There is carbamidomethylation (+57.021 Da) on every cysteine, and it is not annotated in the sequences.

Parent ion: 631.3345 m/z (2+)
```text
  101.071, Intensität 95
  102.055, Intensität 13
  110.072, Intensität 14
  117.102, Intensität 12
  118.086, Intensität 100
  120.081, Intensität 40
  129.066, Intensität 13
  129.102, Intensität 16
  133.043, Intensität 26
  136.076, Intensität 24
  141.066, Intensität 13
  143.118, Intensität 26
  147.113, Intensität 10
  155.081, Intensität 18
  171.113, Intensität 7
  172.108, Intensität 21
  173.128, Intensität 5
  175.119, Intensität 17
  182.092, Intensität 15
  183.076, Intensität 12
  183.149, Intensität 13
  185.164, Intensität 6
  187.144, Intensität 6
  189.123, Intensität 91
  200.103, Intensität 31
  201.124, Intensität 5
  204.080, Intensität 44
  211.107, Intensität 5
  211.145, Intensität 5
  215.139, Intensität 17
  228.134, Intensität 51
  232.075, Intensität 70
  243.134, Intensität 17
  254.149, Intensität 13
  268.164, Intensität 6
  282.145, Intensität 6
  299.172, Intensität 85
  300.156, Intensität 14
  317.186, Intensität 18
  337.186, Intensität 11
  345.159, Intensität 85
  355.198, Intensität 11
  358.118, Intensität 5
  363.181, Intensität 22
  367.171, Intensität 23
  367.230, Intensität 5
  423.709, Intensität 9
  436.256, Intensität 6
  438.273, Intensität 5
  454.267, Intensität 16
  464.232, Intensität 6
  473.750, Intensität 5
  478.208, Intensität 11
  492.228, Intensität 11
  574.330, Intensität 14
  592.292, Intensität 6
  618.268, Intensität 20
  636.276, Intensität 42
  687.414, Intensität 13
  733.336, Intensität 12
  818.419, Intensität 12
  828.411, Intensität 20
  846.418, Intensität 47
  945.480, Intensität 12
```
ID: CALFSGPLVQAV (0.99)
Chemical formula: C57H92N14O16S | Monoisotopic mass: 1260.6536 Da | Share of listed intensity explained: 71% | Protein: Talin rod domain-containing protein 1 (TLNRD1, Q9H1K6) | Neutral mass: 1260.654 Da | Stretches of unproven order: C1-A2, S5-G6
Assigned peaks:
```text
  101.071, Intensität 95 [immonium Q]
  102.055, Intensität 13 [none]
  110.072, Intensität 14 [none]
  117.102, Intensität 12 [none]
  118.086, Intensität 100 [y1]
  120.081, Intensität 40 [immonium F]
  129.066, Intensität 13 [none]
  129.102, Intensität 16 [none]
  133.043, Intensität 26 [a1]
  136.076, Intensität 24 [none]
  141.066, Intensität 13 [none]
  143.118, Intensität 26 [none]
  147.113, Intensität 10 [none]
  155.081, Intensität 18 [GP internal]
  171.113, Intensität 7 [y2-H2O]
  172.108, Intensität 21 [QA-CO internal]
  173.128, Intensität 5 [none]
  175.119, Intensität 17 [none]
  182.092, Intensität 15 [none]
  183.076, Intensität 12 [none]
  183.149, Intensität 13 [PL-CO internal]
  185.164, Intensität 6 [none]
  187.144, Intensität 6 [none]
  189.123, Intensität 91 [y2]
  200.103, Intensität 31 [QA internal]
  201.124, Intensität 5 [none]
  204.080, Intensität 44 [a2]
  211.107, Intensität 5 [none]
  211.145, Intensität 5 [PL internal]
  215.139, Intensität 17 [none]
  228.134, Intensität 51 [VQ internal]
  232.075, Intensität 70 [b2]
  243.134, Intensität 17 [none]
  254.149, Intensität 13 [none]
  268.164, Intensität 6 [GPL internal]
  282.145, Intensität 6 [none]
  299.172, Intensität 85 [y3-H2O]
  300.156, Intensität 14 [y3-NH3]
  317.186, Intensität 18 [y3]
  337.186, Intensität 11 [none]
  345.159, Intensität 85 [b3]
  355.198, Intensität 11 [SGPL internal]
  358.118, Intensität 5 [none]
  363.181, Intensität 22 [none]
  367.171, Intensität 23 [none]
  367.230, Intensität 5 [none]
  423.709, Intensität 9 [none]
  436.256, Intensität 6 [none]
  438.273, Intensität 5 [PLVQ internal]
  454.267, Intensität 16 [none]
  464.232, Intensität 6 [a4]
  473.750, Intensität 5 [none]
  478.208, Intensität 11 [none]
  492.228, Intensität 11 [b4]
  574.330, Intensität 14 [none]
  592.292, Intensität 6 [none]
  618.268, Intensität 20 [b6-H2O]
  636.276, Intensität 42 [b6]
  687.414, Intensität 13 [none]
  733.336, Intensität 12 [b7]
  818.419, Intensität 12 [a8]
  828.411, Intensität 20 [b8-H2O]
  846.418, Intensität 47 [b8]
  945.480, Intensität 12 [b9]
```

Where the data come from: Organism(s): Homo sapiens. Sample conditions: strain: HEK293T; material: cell lysate; genotype: transient expression of GFP-TLNRD1; treatment: GFP-TLNRD1 bait; medium: DMEM with 10% fetal bovine serum; extract: GFP-Trap pulldown. Digested with trypsin. Instrument: Orbitrap Fusion Lumos (fragmentation by HCD).